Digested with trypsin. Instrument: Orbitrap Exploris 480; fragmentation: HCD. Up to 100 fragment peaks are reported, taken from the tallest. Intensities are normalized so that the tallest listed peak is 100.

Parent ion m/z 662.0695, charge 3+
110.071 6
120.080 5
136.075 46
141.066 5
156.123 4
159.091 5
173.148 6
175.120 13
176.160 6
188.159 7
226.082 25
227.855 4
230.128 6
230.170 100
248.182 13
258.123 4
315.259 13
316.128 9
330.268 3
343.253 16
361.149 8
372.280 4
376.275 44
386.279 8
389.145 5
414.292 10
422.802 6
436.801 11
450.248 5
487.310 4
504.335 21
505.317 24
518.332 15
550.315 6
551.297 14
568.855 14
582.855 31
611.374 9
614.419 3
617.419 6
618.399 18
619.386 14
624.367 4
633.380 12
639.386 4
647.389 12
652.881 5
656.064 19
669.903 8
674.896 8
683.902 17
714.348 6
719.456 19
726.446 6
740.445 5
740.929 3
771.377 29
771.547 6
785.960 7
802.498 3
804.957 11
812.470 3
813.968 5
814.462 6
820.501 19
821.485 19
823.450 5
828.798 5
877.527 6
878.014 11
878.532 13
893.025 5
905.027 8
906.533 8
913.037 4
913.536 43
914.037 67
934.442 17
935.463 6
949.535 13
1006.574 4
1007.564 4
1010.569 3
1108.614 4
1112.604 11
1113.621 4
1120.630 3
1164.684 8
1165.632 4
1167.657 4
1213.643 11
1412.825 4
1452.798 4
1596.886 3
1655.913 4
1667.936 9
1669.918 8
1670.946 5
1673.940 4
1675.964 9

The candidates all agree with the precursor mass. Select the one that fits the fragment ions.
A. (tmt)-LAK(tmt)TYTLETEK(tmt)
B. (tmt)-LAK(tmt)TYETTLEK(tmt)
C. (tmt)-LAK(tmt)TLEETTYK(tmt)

Best fit: B
Match counts for b and y ions: 16 for A, 22 for B and 11 for C.

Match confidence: 0.99
Ions assigned: Imm-Y 136.075; whole tag 230.170; a1 315.259; b1 343.253; y1 376.275; b3++ 386.279; b2 414.292; b4++ 436.801; y2-H2O 487.310; y2 505.317; b5++ 518.332; b6++ 582.855; y3 618.399; b7-H2O++ 624.367; b7++ 633.380; parent-H2O+++ 656.064; b8-H2O++ 674.896; b8++ 683.902; y4 719.456; b9++ 740.445; b3 771.547; y9++ 785.960; y5-H2O 802.498; b10++ 804.957; y10-H2O++ 812.470; y5 820.501; y10++ 821.485; y6 949.535; y7 1112.604; b6 1164.684; y8 1213.643